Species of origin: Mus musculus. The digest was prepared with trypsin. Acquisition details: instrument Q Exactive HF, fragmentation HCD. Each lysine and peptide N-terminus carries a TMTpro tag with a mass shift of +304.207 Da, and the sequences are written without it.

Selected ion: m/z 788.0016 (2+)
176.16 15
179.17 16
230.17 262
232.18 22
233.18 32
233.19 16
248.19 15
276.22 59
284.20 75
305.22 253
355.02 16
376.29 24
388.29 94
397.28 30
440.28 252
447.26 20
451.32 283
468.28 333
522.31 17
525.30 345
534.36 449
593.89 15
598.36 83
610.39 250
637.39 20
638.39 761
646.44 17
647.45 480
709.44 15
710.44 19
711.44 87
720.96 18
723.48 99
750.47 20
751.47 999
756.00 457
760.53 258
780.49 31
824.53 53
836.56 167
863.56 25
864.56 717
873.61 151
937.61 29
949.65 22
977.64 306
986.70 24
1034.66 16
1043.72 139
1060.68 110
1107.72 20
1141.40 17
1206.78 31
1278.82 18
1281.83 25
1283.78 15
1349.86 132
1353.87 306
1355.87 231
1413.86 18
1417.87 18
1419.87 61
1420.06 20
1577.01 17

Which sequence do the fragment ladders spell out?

The precursor ion (m/z 788.0016, charge 2+) has a neutral mass of 1573.989 Da.

y ladder, read from the C-terminal end, beginning with water plus a proton (19.018):
y1 451.32: +432.30 = K(+304.21)
y2 598.36: +147.04 = M(+15.99)
y3 711.44: +113.08 = L/I
y4 824.53: +113.09 = L/I
y5 937.61: +113.08 = L/I
y7 1107.72: +170.11 = a gap, perhaps A + V, or G + L/I
Step from the final y ion to the whole peptide (MH+): 467.28 = Y with the terminal +304.21

b ions: N-terminus first, starting mass one proton (1.007):
b1 468.28: +467.27 = Y with the terminal +304.21
b2 525.30: +57.02 = G
b3 638.39: +113.09 = L/I
b4 751.47: +113.08 = L/I
b5 864.56: +113.09 = L/I
b6 977.64: +113.08 = L/I
From the final b ion to the whole peptide (MH+ minus water): 579.35 = a gap, perhaps K(+304.21) + M(+15.99)

Result: YGLLILM[Oxidation]K, 1573.976 Da (calculated). The ladders do not distinguish L from I.

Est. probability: 99%
What each peak is: b4+ (751.47), b3+ (638.39), b5+ (864.56), y3-CH4SO+ (647.45), parent-CH4SO++ (756.00), y2-CH4SO+ (534.36), b2+ (525.30), b1+ (468.28), b6+ (977.64), y1+ (451.32), y4-CH4SO+ (760.53), whole tag (305.22), a1+ (440.28), a3+ (610.39), a5+ (836.56), y5-CH4SO+ (873.61), y7-CH4SO+ (1043.72), b7-CH4SO+ (1060.68), a4+ (723.48), y3+ (711.44), y2+ (598.36), internal GLL (284.20), y4+ (824.53), internal GLLI (397.28), y5+ (937.61), y6-CH4SO+ (986.70), a6+ (949.65), y7+ (1107.72)